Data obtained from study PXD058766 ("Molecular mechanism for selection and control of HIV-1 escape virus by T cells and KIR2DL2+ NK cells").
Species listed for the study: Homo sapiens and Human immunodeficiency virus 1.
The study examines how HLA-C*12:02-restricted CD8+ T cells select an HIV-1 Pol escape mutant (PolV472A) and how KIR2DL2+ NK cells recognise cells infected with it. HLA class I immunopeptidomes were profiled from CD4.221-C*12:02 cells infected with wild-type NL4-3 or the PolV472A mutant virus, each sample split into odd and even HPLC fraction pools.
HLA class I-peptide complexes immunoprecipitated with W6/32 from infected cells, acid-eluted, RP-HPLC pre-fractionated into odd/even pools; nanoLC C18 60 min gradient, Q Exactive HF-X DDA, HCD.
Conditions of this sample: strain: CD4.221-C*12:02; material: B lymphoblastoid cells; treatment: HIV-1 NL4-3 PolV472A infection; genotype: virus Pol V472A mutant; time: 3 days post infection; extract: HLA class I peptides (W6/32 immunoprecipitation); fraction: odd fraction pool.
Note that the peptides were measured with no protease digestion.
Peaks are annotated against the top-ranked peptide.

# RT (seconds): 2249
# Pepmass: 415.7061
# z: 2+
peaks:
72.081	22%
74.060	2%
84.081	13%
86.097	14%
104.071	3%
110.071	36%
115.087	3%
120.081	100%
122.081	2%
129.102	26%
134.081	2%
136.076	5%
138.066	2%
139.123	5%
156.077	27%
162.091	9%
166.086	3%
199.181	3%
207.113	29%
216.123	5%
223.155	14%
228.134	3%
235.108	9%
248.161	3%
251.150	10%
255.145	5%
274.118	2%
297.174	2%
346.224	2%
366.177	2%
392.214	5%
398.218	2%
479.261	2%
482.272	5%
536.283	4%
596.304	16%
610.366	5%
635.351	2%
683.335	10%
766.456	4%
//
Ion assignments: y2 +TK 248.161; y4 +GS 392.214; y6 +GF 596.304; y7 +S 683.335; b2 +FS 235.108; y1-H2O 129.102; b3-H2O 274.118; a2 207.113; imm T 74.060; imm K-NH3 84.081; imm F 120.081
Peptide: FSGFGSTK (prob. 98%)
Formula: C38H55N9O12; Monoisotopic mass: 829.3970 Da; Error: +0.8 ppm; Intensity explained: 52%; Backbone bonds with an ion: 4 of 7; Protein match: Zinc finger matrin-type protein 2 (ZMAT2, Q96NC0); Protein positions: 189-196; Protein's organism: Homo sapiens; Precursor neutral mass: 829.398 Da; Order not shown by the fragments: G3-F4, G5-S6, T7-K8
Probable co-eluting peptide: HIIDGVKVQVH/3 at m/z 415.58, with y1 156.077; b2 251.150; y2 255.145; b4 479.261; y4 482.272; b5 536.283; y5 610.366; b6 635.351; y7 766.456